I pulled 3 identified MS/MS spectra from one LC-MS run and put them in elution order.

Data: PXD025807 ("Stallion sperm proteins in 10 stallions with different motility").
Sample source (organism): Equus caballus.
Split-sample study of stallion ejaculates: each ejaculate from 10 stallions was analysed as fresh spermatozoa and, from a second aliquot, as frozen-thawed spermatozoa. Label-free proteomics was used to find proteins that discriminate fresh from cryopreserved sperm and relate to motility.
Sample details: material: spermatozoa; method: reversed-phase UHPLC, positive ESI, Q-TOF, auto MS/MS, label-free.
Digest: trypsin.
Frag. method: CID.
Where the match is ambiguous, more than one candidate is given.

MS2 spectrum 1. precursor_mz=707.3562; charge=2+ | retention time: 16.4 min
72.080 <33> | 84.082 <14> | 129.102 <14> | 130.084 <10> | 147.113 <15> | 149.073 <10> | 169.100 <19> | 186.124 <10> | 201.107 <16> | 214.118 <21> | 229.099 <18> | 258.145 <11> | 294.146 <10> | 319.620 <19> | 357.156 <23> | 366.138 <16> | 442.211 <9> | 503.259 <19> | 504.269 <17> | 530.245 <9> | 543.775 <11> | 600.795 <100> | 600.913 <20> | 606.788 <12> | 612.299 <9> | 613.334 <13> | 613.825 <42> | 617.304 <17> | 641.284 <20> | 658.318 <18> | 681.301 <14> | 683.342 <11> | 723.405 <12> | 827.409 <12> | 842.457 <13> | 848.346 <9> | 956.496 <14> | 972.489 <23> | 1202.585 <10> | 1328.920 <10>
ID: VNPMQQVNPMQK
Match confidence: highly likely, 90%
Error: +5.2 ppm
Assigned peaks: immonium V 72.08; immonium K-NH3 84.08; y1-H2O 129.10; y1-NH3 130.08; y1 147.11; a2 186.12; internal PM-CO 201.11; b2 214.12; internal PM 229.10; y2-NH3 258.15; b3-NH3 294.15; internal PMQ 357.16; b4 442.21; y4 503.26; y10++ 600.80; y5 617.30; b6-NH3 681.30; y7-NH3 827.41; y8 972.49

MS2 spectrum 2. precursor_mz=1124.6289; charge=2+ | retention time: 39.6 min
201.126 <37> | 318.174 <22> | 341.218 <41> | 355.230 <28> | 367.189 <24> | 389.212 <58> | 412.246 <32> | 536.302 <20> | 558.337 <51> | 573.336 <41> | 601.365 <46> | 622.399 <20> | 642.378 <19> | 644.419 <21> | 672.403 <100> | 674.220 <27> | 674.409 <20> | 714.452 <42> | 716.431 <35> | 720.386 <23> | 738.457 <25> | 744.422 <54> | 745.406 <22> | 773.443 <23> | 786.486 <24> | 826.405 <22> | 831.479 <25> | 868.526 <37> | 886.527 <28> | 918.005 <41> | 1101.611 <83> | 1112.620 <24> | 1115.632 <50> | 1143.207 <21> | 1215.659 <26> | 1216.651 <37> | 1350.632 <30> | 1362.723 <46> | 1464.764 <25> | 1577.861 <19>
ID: FVAAVLAITFNPLFWNVVAR
Match confidence: highly likely, 90%
Error: -6.0 ppm; Source protein: Phosphatidylethanolamine N-methyltransferase (PEMT, A0A3Q2LSR9)
Assigned peaks: b3 318.17; internal VAAV 341.22; internal AAVL 355.23; b4 389.21; y5 558.34; b6 601.37; b7 672.40; y6 744.42; b9-H2O 868.53; b9 886.53; y9 1101.61; p-H2O++ 1115.63; y10 1215.66; y11 1362.72

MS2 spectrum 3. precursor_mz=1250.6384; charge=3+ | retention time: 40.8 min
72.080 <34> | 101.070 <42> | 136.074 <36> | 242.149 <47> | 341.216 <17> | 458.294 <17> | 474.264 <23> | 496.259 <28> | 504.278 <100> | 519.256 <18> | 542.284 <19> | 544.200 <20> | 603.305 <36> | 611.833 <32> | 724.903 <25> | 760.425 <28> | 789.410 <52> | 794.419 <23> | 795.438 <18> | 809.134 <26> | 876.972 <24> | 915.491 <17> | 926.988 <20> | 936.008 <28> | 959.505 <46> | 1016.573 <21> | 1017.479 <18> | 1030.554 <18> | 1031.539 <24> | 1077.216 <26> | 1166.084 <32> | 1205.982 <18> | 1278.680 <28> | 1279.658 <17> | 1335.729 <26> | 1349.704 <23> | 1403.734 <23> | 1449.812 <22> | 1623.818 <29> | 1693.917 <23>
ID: QIVYPPPGEGALLLASYTWSDAAATFAGLSVEDALR
Match confidence: highly likely, 90%
Error: -1.5 ppm; Source protein: L-amino-acid oxidase (IL4I1, A0A5F5PJ15)
Assigned peaks: immonium V 72.08; a1 101.07; immonium Y 136.07; b2 242.15; b3 341.22; y4 474.26; b4 504.28; y5 603.31; y7 789.41; b7 795.44; y9 959.51; y10 1030.55; y12 1278.68; b13 1335.73; y13 1349.70; y14-NH3 1403.73; y32++ 1623.82